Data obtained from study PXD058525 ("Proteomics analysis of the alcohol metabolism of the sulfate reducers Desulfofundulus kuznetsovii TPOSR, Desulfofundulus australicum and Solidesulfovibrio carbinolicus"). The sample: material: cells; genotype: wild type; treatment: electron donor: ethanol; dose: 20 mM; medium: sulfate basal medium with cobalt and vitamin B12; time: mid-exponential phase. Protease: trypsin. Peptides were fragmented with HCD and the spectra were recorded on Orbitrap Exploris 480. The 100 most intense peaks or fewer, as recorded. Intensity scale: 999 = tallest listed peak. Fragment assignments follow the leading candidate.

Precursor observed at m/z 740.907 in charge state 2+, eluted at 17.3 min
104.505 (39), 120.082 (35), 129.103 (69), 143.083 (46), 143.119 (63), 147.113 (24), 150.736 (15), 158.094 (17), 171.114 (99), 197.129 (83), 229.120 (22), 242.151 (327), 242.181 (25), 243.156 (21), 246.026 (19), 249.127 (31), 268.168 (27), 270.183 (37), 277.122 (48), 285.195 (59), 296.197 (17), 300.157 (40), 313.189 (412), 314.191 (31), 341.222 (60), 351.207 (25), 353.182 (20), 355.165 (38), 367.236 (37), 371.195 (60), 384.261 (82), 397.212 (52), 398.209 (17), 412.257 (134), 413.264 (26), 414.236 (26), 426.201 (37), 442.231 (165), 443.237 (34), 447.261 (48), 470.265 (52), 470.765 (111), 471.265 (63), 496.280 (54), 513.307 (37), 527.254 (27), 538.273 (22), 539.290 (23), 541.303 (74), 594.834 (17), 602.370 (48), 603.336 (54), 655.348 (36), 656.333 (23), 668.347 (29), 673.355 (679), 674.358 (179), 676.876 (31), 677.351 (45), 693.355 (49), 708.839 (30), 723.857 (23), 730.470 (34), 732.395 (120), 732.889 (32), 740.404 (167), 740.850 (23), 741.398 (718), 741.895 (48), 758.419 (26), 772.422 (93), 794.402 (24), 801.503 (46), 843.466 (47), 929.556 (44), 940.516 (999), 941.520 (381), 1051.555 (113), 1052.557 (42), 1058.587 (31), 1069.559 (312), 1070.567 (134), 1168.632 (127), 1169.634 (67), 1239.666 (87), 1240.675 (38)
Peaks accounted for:
| m/z | ion |
|---|---|
| 147.113 | y1 +K |
| 447.261 | y4 +QAT |
| 673.355 | y6 +PE |
| 772.422 | y7 +V |
| 843.466 | y8 +A |
| 940.516 | y9 +P |
| 470.765 | y9^2+ |
| 1069.559 | y10 +E |
| 1168.632 | y11 +V |
| 1239.666 | y12 +A |
| 143.083 | b2 +AA |
| 242.151 | b3 +V |
| 313.189 | b4 +A |
| 412.257 | b5 +V |
| 541.303 | b6 +E |
| 129.103 | y1-H2O |
| 655.348 | y6-H2O |
| 656.333 | y6-NH3 |
| 1051.555 | y10-H2O |
| 285.195 | a4 |
| 384.261 | a5 |
| 513.307 | a6 |
| 732.395 | prec-NH3^2+ |
| 143.119 | int. AV-CO |
| 171.114 | int. AV |
| 197.129 | int. VP |
| 229.120 | int. VE |
| 268.168 | int. PAV |
| 270.183 | int. VAV |
| 300.157 | int. AVE |
| 341.222 | int. AVAV |
| 355.165 | int. PEQ |
| 397.212 | int. AVEP |
| 426.201 | int. PEQA |
| 243.156 | b3 isotope |
| 314.191 | b4 isotope |
| 413.264 | b5 isotope |
| 471.265 | y9^2+ isotope |
| 674.358 | y6 isotope |
| 941.520 | y9 isotope |
| 1052.557 | y10-H2O isotope |
| 1070.567 | y10 isotope |
| 1169.634 | y11 isotope |
| 1240.675 | y12 isotope |
ID: AAVAVEPAVPEQATK
Chance of being right: 0.99
Share of listed intensity explained: 71% | Bonds covered: 10 of 14 | Protein: DUF459 domain-containing protein (C3Y92_12300, A0A4P6HPF1)